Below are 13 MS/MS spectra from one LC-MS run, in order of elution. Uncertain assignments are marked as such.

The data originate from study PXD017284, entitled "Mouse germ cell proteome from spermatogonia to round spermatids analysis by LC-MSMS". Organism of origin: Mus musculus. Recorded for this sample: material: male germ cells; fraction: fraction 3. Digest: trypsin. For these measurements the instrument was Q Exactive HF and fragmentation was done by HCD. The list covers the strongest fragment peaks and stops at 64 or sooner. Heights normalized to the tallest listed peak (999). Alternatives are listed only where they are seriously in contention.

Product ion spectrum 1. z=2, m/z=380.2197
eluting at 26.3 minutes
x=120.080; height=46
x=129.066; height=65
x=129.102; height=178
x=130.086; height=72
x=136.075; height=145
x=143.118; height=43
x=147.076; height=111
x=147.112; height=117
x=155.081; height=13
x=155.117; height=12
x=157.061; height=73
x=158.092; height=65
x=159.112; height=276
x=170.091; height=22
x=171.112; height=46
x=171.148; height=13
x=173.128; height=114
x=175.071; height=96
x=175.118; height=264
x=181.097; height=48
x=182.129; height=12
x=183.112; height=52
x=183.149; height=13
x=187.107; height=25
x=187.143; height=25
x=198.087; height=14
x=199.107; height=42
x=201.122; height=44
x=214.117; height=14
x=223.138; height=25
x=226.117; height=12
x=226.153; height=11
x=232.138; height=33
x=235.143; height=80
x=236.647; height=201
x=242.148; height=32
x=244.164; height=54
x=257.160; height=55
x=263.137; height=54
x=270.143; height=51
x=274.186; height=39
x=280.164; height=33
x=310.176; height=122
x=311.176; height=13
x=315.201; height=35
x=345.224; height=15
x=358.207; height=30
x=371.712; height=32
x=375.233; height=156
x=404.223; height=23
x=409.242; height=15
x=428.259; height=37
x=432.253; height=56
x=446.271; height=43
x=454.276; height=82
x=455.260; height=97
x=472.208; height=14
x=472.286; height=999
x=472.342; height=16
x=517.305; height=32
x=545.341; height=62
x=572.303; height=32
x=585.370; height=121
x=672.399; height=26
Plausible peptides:
#1 SSLPTVR, probability 99%
Peak identities: 147.076 [a(2)]; 157.061 [b(2)-H2O]; 158.092 [y(1)-NH3]; 171.112 [internal PT-CO]; 173.128 [internal SL-CO]; 175.071 [b(2)]; 175.118 [y(1)]; 181.097 [internal PT-H2O]; 183.112 [internal SL-H2O]; 199.107 [internal PT]; 201.122 [internal SL]; 236.647 [y(4)(2+)]; 257.160 [y(2)-NH3]; 270.143 [b(3)-H2O]; 274.186 [y(2)]; 358.207 [y(3)-NH3]; 375.233 [y(3)]; 454.276 [y(4)-H2O]; 455.260 [y(4)-NH3]; 472.286 [y(4)]; 585.370 [y(5)]; 672.399 [y(6)]

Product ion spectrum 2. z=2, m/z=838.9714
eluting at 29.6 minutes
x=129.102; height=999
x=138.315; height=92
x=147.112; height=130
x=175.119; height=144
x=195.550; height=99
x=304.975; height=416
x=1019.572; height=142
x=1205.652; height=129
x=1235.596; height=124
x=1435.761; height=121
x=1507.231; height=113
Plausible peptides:
#1 KITESVTETAQTIKK, probability 90%
Peak identities: 129.102 [y(1)-H2O]; 147.112 [y(1)]; 1019.572 [y(9)]; 1205.652 [y(11)]; 1435.761 [y(13)]

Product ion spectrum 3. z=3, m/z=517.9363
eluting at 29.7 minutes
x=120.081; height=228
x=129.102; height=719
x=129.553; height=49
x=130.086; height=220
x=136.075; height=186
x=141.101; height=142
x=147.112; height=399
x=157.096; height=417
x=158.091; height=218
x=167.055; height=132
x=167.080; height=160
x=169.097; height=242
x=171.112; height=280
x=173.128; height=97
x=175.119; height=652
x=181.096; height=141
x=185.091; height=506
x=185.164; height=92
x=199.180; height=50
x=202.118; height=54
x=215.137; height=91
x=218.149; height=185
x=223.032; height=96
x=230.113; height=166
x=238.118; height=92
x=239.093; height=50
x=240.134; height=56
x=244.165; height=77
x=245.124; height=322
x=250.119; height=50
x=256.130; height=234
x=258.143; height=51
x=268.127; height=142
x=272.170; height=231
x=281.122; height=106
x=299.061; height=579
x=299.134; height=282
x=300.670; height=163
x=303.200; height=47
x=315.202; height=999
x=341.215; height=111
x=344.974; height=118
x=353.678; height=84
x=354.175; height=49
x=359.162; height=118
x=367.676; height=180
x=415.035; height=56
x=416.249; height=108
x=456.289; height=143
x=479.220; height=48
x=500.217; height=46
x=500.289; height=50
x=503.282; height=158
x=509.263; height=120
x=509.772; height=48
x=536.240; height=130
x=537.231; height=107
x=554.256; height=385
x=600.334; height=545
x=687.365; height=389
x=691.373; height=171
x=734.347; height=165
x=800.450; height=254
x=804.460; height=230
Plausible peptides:
#1 SPAPSNPTLSPSTPAK, probability 99%
Peak identities: 129.102 [y(1)-H2O]; 130.086 [y(1)-NH3]; 141.101 [internal PA-CO]; 147.112 [y(1)]; 157.096 [a(2)]; 167.080 [b(2)-H2O]; 169.097 [internal PA]; 185.091 [b(2)]; 215.137 [internal TL]; 218.149 [y(2)]; 238.118 [b(3)-H2O]; 256.130 [b(3)]; 281.122 [internal PSN-H2O]; 299.134 [internal PSN]; 300.670 [y(6)(2+)]; 315.202 [y(3)]; 416.249 [y(4)]; 503.282 [y(5)]; 536.240 [b(6)-H2O]; 537.231 [b(6)-NH3]; 554.256 [b(6)]; 600.334 [y(6)]; 687.365 [y(7)]; 734.347 [b(8)-H2O]; 800.450 [y(8)]

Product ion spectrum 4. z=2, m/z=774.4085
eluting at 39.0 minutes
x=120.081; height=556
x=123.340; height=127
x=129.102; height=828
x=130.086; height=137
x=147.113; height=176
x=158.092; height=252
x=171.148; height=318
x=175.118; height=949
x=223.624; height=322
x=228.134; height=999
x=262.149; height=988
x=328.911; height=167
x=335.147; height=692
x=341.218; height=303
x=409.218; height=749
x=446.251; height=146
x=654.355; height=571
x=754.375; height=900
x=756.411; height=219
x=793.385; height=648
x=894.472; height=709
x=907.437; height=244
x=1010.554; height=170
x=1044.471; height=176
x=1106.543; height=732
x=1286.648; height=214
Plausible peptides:
#1 VVSRPDGTVVFESR, probability 90%
Peak identities: 120.081 [imm. F]; 158.092 [y(1)-NH3]; 171.148 [a(2)]; 175.118 [y(1)]; 262.149 [y(2)]; 654.355 [b(6)]; 894.472 [y(8)]; 1010.554 [b(10)]; 1106.543 [y(10)]

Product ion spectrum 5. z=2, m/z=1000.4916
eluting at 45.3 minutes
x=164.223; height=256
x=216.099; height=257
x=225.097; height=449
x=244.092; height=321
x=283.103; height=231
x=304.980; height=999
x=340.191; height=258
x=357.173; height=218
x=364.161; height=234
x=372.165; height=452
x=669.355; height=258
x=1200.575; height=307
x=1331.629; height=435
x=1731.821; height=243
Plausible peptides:
#1 QDLAQLMNSSGSHKDLAGK, probability 60%
Peak identities: 216.099 [a(2)]; 244.092 [b(2)]; 357.173 [b(3)]; 669.355 [b(6)]; 1200.575 [y(12)]; 1331.629 [y(13)]

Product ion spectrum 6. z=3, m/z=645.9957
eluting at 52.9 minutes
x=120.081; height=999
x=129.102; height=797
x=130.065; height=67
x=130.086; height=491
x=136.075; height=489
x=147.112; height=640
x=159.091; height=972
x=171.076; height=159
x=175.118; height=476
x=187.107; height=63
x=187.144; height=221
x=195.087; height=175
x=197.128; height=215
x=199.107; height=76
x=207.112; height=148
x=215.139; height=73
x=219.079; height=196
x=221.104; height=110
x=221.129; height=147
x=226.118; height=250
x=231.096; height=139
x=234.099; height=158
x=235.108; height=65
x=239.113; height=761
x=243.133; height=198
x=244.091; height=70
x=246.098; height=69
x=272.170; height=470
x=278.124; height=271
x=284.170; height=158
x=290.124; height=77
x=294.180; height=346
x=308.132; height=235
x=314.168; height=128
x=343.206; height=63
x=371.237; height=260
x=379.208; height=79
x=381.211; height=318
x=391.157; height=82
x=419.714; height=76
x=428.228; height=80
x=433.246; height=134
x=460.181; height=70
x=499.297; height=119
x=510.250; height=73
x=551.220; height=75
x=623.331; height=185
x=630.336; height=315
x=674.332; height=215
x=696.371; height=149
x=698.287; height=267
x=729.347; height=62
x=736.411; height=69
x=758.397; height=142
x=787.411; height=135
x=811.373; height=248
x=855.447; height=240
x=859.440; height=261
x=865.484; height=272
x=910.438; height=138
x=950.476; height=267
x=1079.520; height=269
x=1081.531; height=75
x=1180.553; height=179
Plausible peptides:
#1 IQHMLLTEDPQMQPVR, probability 90%
Peak identities: 175.118 [y(1)]; 371.237 [y(3)]; 379.208 [b(3)]; 419.714 [y(7)-NH3(2+)]; 428.228 [y(7)(2+)]; 499.297 [y(4)]; 510.250 [b(4)]; 623.331 [b(5)]; 630.336 [y(5)]; 736.411 [b(6)]; 758.397 [y(6)]; 855.447 [y(7)]; 1081.531 [b(9)]

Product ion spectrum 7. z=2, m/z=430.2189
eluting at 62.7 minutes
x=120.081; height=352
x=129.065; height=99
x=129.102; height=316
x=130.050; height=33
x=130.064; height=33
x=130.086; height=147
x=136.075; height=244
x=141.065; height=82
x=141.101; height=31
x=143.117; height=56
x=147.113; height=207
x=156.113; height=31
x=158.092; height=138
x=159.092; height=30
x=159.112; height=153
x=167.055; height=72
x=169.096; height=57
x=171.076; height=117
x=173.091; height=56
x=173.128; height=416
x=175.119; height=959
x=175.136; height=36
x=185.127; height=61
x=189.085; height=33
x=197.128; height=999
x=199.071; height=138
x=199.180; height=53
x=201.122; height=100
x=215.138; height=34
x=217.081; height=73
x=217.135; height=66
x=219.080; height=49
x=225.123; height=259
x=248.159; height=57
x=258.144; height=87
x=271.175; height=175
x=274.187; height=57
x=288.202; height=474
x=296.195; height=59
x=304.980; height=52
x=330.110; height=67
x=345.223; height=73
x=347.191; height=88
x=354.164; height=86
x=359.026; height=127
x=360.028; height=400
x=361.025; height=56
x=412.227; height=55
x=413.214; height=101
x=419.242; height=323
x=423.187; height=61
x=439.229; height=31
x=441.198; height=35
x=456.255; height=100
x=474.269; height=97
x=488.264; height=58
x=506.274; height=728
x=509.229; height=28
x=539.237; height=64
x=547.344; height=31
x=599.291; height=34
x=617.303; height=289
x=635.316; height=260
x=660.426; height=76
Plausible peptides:
#1 (pyro)-QLESMIR, probability 99%
Peak identities: 158.092 [y(1)-NH3]; 175.119 [y(1)]; 189.085 [internal ES-CO]; 197.128 [a(2)]; 199.071 [internal ES-H2O]; 217.081 [internal ES]; 219.080 [internal SM]; 225.123 [b(2)]; 271.175 [y(2)-NH3]; 288.202 [y(2)]; 354.164 [b(3)]; 419.242 [y(3)]; 423.187 [b(4)-H2O]; 441.198 [b(4)]; 488.264 [y(4)-H2O]; 506.274 [y(4)]; 617.303 [y(5)-H2O]; 635.316 [y(5)]

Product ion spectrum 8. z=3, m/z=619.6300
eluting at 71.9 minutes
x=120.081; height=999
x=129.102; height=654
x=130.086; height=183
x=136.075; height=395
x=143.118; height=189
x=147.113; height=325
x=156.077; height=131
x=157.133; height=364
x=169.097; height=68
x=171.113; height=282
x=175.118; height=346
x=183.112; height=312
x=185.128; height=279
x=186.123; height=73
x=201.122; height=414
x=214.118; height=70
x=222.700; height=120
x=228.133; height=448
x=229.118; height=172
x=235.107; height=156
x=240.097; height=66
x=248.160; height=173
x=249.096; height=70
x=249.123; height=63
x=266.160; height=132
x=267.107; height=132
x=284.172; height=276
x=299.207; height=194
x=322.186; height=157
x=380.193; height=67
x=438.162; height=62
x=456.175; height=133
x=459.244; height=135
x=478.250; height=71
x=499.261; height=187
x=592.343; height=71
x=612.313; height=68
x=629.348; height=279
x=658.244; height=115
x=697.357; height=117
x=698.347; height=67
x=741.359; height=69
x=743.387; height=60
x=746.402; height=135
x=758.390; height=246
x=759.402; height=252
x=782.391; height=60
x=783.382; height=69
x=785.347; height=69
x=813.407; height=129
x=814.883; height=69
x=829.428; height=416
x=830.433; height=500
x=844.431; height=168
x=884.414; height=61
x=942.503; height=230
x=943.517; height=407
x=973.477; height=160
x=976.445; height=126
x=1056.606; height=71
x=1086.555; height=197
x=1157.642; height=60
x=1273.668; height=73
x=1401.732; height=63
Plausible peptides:
#1 LDFEEHLETLMSQHK, probability 99%
Peak identities: 120.081 [imm. F]; 129.102 [y(1)-H2O]; 130.086 [y(1)-NH3]; 147.113 [y(1)]; 201.122 [a(2)]; 229.118 [b(2)]; 266.160 [y(2)-H2O]; 284.172 [y(2)]; 380.193 [internal EHL]; 499.261 [y(4)]; 612.313 [y(10)(2+)]; 741.359 [y(12)(2+)]; 743.387 [y(6)]; 814.883 [y(13)(2+)]; 844.431 [y(7)]; 884.414 [b(7)]; 973.477 [y(8)]; 1086.555 [y(9)]
Probably co-isolated: IGGVQQDTILAEGLHFR, 3+, precursor 618.66. Ions: 171.113 [b(2)]; 175.118 [y(1)]; 228.133 [b(3)]; 322.186 [y(2)]; 459.244 [y(3)]; 629.348 [y(5)]; 698.347 [b(7)]; 758.390 [y(6)]; 829.428 [y(7)]

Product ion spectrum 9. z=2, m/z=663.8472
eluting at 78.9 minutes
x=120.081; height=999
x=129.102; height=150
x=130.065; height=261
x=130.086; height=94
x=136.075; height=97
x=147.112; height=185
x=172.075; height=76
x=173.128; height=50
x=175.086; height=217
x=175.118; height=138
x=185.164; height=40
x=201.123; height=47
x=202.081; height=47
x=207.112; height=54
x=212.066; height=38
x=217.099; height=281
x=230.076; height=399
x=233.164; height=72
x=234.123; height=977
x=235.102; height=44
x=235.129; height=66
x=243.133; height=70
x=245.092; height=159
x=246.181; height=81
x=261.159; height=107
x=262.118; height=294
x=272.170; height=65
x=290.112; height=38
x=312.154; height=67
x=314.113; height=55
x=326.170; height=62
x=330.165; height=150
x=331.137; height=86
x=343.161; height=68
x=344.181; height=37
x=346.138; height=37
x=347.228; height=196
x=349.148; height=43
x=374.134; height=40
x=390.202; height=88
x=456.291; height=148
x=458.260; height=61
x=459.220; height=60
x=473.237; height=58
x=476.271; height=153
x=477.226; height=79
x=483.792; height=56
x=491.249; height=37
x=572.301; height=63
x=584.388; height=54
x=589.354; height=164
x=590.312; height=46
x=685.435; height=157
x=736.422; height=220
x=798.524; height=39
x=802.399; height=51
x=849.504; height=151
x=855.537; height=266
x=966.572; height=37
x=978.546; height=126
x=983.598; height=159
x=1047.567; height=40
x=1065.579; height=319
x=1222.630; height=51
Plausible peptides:
#1 NFSELFLETVK, probability 99%
Peak identities: 120.081 [imm. F]; 129.102 [y(1)-H2O]; 130.086 [y(1)-NH3]; 147.112 [y(1)]; 173.128 [internal TV-CO]; 201.123 [internal TV]; 233.164 [internal LF-CO]; 234.123 [a(2)]; 243.133 [internal EL]; 245.092 [b(2)-NH3]; 246.181 [y(2)]; 261.159 [internal LF]; 262.118 [b(2)]; 312.154 [internal SEL-H2O]; 326.170 [internal LET-H2O]; 330.165 [internal SEL]; 331.137 [b(3)-H2O]; 344.181 [internal LET]; 347.228 [y(3)]; 349.148 [b(3)]; 390.202 [internal ELF]; 458.260 [y(4)-H2O]; 476.271 [y(4)]; 491.249 [internal FLET]; 589.354 [y(5)]; 736.422 [y(6)]; 849.504 [y(7)]; 978.546 [y(8)]; 1047.567 [y(9)-H2O]; 1065.579 [y(9)]

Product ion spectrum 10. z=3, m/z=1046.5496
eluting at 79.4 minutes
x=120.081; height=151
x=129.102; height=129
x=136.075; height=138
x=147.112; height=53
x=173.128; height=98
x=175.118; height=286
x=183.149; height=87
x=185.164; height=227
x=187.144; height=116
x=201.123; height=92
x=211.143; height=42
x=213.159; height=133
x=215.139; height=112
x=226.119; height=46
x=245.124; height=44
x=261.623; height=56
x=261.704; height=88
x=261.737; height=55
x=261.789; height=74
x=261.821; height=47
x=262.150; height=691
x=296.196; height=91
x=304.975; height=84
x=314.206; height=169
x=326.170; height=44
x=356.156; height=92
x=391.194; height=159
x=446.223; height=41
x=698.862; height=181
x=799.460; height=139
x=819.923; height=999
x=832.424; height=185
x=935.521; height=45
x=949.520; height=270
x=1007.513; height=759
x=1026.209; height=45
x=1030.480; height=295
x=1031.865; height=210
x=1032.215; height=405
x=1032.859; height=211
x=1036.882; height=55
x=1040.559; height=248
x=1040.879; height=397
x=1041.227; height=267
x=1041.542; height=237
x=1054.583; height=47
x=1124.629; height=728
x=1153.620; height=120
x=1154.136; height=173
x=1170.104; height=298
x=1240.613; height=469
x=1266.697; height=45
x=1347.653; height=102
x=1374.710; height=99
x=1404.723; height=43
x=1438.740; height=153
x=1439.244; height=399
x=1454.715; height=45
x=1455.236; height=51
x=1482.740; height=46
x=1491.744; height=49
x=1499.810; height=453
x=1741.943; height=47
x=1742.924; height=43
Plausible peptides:
#1 VLTLSERPLDFLDLERPLPTPQSEESR, probability 90%
Peak identities: 120.081 [imm. F]; 173.128 [internal LS-CO]; 175.118 [y(1)]; 183.149 [internal PL-CO]; 185.164 [a(2)]; 187.144 [internal LT-CO]; 201.123 [internal LS]; 211.143 [internal PL]; 213.159 [b(2)]; 215.139 [internal LT]; 226.119 [internal PQ]; 245.124 [y(2)-NH3]; 262.150 [y(2)]; 296.196 [b(3)-H2O]; 314.206 [b(3)]; 326.170 [internal PLD]; 391.194 [y(3)]; 698.862 [y(12)(2+)]; 799.460 [b(7)]; 819.923 [y(14)(2+)]; 949.520 [b(16)(2+)]; 1007.513 [y(17)(2+)]; 1030.480 [y(9)]; 1040.559 [prec-H2O(3+)]; 1040.879 [prec-NH3(3+)]; 1054.583 [b(18)(2+)]; 1124.629 [b(10)]; 1170.104 [y(20)(2+)]; 1240.613 [y(11)]; 1347.653 [y(23)-NH3(2+)]; 1438.740 [b(25)(2+)]; 1439.244 [b(25)(2+) 13C]; 1454.715 [y(25)-NH3(2+)]; 1499.810 [b(13)]; 1741.943 [b(15)]

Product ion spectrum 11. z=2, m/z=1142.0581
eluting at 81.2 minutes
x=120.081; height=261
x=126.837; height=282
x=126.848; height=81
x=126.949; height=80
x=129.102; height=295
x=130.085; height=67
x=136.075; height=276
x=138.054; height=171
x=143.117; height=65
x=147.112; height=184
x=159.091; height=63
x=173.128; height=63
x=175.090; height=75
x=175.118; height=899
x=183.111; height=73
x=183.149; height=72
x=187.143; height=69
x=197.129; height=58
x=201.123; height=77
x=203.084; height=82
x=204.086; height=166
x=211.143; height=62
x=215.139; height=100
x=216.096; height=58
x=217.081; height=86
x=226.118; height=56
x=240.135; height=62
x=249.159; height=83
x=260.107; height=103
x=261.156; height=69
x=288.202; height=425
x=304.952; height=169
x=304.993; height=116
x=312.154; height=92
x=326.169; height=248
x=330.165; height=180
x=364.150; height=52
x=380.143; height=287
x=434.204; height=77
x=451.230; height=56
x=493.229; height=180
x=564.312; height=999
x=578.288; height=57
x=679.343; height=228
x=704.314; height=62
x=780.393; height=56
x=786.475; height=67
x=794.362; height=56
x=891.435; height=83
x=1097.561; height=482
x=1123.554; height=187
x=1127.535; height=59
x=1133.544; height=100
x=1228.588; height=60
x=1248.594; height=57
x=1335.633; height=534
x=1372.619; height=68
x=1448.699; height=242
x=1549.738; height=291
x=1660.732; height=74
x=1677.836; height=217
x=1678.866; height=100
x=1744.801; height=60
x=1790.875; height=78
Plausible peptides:
#1 ISEYLQTISDLETNC(cam)LDLR, probability 99%
Peak identities: 136.075 [imm. Y]; 173.128 [a(2)]; 175.118 [y(1)]; 183.111 [b(2)-H2O]; 201.123 [b(2)]; 288.202 [y(2)]; 312.154 [b(3)-H2O]; 330.165 [b(3)]; 380.143 [internal SEY]; 493.229 [b(4)]; 891.435 [y(7)]; 1133.544 [y(9)]; 1248.594 [y(10)]; 1335.633 [y(11)]; 1448.699 [y(12)]; 1549.738 [y(13)]; 1677.836 [y(14)]; 1790.875 [y(15)]

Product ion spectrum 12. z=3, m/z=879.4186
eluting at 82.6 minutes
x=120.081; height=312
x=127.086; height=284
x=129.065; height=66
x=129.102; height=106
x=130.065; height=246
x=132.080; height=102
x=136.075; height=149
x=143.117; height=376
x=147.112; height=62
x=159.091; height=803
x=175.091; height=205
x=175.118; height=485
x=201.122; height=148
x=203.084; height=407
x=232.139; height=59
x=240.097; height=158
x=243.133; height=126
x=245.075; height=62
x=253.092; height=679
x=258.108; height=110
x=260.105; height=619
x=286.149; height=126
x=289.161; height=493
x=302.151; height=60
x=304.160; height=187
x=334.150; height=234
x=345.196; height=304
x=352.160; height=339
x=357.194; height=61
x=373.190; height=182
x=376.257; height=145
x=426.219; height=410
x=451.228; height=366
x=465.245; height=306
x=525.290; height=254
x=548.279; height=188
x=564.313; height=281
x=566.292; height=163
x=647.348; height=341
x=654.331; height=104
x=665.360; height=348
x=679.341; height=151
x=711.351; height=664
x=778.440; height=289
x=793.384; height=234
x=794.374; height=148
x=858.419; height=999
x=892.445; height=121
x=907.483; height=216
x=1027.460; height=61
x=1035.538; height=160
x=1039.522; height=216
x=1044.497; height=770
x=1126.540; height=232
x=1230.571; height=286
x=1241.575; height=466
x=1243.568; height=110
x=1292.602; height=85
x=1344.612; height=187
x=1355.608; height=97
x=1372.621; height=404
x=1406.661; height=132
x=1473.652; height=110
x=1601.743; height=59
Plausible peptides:
#1 HDVITVLEQQENWWFGEVHGGR, probability 99%
Peak identities: 120.081 [imm. F]; 159.091 [imm. W]; 175.118 [y(1)]; 201.122 [internal TV]; 232.139 [y(2)]; 240.097 [internal EQ-H2O]; 243.133 [internal LE]; 253.092 [b(2)]; 258.108 [internal EQ]; 289.161 [y(3)]; 334.150 [b(3)-H2O]; 352.160 [b(3)]; 426.219 [y(4)]; 465.245 [b(4)]; 525.290 [y(5)]; 548.279 [b(5)-H2O]; 566.292 [b(5)]; 647.348 [b(6)-H2O]; 654.331 [y(6)]; 665.360 [b(6)]; 711.351 [y(7)]; 778.440 [b(7)]; 858.419 [y(8)]; 907.483 [b(8)]; 1027.460 [y(9)-NH3]; 1035.538 [b(9)]; 1044.497 [y(9)]; 1230.571 [y(10)]; 1241.575 [y(21)-NH3(2+)]; 1344.612 [y(11)]; 1473.652 [y(12)]

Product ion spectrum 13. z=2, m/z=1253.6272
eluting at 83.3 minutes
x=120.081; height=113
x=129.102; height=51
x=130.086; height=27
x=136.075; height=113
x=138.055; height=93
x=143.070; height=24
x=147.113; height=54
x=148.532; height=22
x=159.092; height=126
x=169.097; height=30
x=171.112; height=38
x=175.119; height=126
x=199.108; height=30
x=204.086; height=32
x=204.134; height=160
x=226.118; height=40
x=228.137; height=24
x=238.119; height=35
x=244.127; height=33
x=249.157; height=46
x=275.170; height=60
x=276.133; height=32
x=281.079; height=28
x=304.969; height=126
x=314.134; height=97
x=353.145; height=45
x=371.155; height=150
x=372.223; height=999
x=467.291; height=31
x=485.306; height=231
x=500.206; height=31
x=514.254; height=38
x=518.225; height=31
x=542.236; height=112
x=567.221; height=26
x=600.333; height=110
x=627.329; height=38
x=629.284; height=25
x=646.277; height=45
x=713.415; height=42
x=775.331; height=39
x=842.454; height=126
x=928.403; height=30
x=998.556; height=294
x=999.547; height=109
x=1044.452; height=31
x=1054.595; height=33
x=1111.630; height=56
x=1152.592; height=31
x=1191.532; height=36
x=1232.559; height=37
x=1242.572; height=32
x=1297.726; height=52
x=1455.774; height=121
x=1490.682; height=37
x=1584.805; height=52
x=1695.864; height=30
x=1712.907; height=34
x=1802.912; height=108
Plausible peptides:
#1 YIGPTDFQEGTWIGVELDLPAGK, probability 99%
Peak identities: 120.081 [imm. F]; 129.102 [y(1)-H2O]; 130.086 [y(1)-NH3]; 136.075 [imm. Y]; 147.113 [y(1)]; 159.092 [imm. W]; 169.097 [internal PA]; 171.112 [internal IG]; 199.108 [internal PT]; 204.134 [y(2)]; 226.118 [internal PAG]; 249.157 [a(2)]; 275.170 [y(3)]; 276.133 [internal FQ]; 314.134 [internal PTD]; 371.155 [internal GPTD]; 372.223 [y(4)]; 485.306 [y(5)]; 600.333 [y(6)]; 629.284 [b(6)-H2O]; 713.415 [y(7)]; 842.454 [y(8)]; 998.556 [y(10)]; 1111.630 [y(11)]; 1191.532 [b(11)-H2O]; 1297.726 [y(12)]; 1455.774 [y(14)]; 1490.682 [b(13)-H2O]; 1584.805 [y(15)]; 1695.864 [y(16)-NH3]